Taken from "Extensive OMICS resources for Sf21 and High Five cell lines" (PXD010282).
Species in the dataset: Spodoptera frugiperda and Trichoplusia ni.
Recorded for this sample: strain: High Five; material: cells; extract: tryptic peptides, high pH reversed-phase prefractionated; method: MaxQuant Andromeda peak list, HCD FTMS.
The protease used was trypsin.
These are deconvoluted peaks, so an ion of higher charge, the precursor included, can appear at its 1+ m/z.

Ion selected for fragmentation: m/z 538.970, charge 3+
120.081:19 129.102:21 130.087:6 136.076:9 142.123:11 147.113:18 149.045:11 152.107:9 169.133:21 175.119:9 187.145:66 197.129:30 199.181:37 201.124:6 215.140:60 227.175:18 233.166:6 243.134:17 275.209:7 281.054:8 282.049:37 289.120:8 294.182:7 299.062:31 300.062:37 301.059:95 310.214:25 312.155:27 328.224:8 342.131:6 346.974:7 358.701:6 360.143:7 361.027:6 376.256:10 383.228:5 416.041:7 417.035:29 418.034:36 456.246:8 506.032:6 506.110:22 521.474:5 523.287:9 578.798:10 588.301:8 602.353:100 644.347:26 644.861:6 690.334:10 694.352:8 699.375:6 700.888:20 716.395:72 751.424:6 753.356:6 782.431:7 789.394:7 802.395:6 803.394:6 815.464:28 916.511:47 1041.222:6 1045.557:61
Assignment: LTLLEETVNPETKK
Confidence: confident
Formula: C71H123N17O25
Theoretical neutral mass: 1613.8876 Da
Matched intensity: 58%
Bond coverage: 10 of 13
Measured neutral mass: 1613.888 Da
Fragment annotation:
602.353 → y5
716.395 → y6
187.145 → a2
1045.557 → y9
215.140 → b2
916.511 → y8
199.181 → int LL-CO
197.129 → b2-H2O
815.464 → y7
644.347 → y11++
310.214 → b3-H2O
129.102 → y1-H2O
700.888 → y12++
147.113 → y1
227.175 → int LL
243.134 → int LE
376.256 → y3
578.798 → y10-H2O++
523.287 → y9++
328.224 → b3
456.246 → int PETK
360.143 → int EET
782.431 → b7-H2O
275.209 → y2
342.131 → int EET-H2O
130.087 → y1-NH3
699.375 → y6-NH3
201.124 → int TV
358.701 → y6++